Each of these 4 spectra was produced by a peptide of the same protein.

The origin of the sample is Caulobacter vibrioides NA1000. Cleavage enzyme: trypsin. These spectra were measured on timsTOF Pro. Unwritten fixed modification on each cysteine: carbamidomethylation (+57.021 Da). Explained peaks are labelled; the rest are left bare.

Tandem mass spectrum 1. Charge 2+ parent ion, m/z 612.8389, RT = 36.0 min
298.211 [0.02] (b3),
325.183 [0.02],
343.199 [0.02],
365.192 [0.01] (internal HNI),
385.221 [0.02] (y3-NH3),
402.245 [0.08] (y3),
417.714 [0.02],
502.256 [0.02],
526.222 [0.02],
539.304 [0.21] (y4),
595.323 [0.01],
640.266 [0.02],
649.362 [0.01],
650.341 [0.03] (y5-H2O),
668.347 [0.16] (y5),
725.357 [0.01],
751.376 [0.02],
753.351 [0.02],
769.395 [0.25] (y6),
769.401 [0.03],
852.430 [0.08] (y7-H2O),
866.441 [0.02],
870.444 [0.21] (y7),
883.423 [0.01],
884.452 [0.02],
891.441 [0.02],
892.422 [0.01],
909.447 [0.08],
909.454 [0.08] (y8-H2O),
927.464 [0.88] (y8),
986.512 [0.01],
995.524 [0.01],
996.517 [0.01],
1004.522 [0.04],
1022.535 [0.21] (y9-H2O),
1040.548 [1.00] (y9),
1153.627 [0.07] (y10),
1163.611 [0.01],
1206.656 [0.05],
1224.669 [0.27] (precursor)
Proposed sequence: AILGTTEHNIR
Est. probability: 99%
Other candidates: nothing close

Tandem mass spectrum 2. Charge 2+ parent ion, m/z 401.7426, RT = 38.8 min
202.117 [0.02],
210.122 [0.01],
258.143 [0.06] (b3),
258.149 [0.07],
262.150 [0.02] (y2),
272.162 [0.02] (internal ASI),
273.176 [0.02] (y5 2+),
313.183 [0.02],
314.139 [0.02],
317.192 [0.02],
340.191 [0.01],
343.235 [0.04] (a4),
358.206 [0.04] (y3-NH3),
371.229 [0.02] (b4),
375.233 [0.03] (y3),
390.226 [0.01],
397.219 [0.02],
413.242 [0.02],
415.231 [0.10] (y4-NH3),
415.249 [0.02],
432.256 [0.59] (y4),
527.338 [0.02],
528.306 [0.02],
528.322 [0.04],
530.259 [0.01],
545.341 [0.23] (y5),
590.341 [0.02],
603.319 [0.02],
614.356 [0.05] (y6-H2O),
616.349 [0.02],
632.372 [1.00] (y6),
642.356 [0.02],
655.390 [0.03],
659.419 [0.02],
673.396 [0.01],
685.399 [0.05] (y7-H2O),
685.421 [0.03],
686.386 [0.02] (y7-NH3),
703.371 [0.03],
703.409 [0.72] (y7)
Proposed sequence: VASIGLSR
Est. probability: 99%
Other candidates: nothing close

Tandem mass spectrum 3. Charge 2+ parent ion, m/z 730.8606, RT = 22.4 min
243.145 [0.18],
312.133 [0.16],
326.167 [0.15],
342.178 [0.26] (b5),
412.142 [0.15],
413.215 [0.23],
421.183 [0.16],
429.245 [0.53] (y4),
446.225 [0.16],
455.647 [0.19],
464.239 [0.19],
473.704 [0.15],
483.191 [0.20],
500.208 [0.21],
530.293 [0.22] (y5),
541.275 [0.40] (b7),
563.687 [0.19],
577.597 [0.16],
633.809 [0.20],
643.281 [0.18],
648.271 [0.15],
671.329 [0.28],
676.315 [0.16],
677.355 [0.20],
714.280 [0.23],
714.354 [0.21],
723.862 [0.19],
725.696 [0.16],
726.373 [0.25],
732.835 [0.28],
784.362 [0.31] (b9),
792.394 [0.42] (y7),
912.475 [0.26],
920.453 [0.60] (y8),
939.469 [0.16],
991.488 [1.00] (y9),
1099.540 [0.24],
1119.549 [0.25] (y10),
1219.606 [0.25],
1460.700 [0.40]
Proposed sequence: AAGAAQAQDFTPNAK
Est. probability: 99%
Other candidates: nothing close

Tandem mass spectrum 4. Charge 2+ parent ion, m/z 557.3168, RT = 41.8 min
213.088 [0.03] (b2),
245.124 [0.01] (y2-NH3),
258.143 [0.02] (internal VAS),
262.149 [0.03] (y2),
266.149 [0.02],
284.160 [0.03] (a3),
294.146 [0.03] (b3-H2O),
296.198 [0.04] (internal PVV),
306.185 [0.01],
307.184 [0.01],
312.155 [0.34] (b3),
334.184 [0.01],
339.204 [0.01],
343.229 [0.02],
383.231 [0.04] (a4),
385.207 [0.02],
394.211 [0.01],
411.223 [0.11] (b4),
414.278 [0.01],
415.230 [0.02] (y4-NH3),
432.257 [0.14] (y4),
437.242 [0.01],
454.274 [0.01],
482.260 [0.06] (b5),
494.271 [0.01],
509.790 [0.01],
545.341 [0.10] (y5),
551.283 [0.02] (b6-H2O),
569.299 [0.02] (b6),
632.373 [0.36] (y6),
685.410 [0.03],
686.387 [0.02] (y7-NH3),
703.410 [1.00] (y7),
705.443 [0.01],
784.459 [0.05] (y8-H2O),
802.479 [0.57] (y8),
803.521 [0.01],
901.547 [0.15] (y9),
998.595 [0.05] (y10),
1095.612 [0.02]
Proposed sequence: DPVVASIGLSR
Est. probability: 99%
Other candidates: nothing close

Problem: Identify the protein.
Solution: OmpW family outer membrane cation channel (ompW, A0A0H3C811).

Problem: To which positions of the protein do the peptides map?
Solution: AAGAAQAQDFTPNAK (15-29), AILGTTEHNIR (85-95), DPVVASIGLSR (202-212), VASIGLSR (205-212).

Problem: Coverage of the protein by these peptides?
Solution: Coverage: 37 of 214 residues, 17%.